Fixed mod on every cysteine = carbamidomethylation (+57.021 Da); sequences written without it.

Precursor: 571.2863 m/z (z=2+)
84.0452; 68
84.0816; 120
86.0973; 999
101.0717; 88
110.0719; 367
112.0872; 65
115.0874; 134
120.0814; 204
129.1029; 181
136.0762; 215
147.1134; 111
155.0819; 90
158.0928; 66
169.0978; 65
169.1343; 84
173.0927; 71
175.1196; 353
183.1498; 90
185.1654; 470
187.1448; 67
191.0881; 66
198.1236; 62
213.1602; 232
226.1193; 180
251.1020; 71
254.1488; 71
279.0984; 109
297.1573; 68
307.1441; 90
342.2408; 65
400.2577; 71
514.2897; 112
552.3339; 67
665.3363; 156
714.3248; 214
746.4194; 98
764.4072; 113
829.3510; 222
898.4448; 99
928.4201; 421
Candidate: YDVVSFQQR
Chance of being right: 0.99
Formula: C51H76N14O16; Calculated monoisotopic mass: 1140.5564 Da; Mass error: +1.5 ppm; Explained intensity: 23%; Backbone bonds with an ion: 4 of 8; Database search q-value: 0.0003; Protein match: Lipid II isoglutaminyl synthase (glutamine-hydrolyzing) subunit MurT (murT, A0ABY3ZEP3); Protein positions: 290-298; Organism: Streptomyces rimosus; Observed mass: 1140.558 Da; Stretches of unproven order: Y1-D2, S5-Q8
Peak labels:
- 175.1196: y1
- 136.0762: Y immonium
- 120.0814: F immonium
- 665.3363: y5
- 764.4072: y6
- 279.0984: b2
- 101.0717: Q immonium
- 251.1020: a2
- 84.0452: Q-17 immonium
- 158.0928: y1-17
- 112.0872: R-17 immonium

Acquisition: Material from Streptomyces rimosus subsp. rimosus was analysed. Experimental condition: material: cells. Protein cleavage by trypsin. Instrument used: Q Exactive HF. Note that fragments of known charge are reported as if singly charged.